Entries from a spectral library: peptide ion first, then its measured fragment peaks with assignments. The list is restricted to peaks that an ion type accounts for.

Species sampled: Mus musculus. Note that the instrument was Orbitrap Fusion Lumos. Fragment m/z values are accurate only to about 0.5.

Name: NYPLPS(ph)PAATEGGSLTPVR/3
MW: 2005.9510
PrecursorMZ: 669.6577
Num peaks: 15
136.1 67 Imm-Y
175.1 48 y1
250.2 100 a2
278.2 33 b2
353.2 30 y3-18
371.2 48 y3
425.3 25 b7^2+
472.3 62 y4
585.3 33 y5 or b5
672.4 38 y6
729.5 36 y7
786.4 81 y8
787.5 42 y8 13C
915.4 26 y9
1016.7 26 y10
Reliability: 90%

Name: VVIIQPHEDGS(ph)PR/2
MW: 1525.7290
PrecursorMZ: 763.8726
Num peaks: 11
171.1 20 a2
175.1 51 y1
199.1 100 b2
272.1 76 y2
294.2 54 b3-18
312.3 50 b3
341.1 18 y3-98
398.1 25 y4-98
876.4 78 y8-98
974.3 24 y8
1004.4 17 y9-98
Reliability: 99%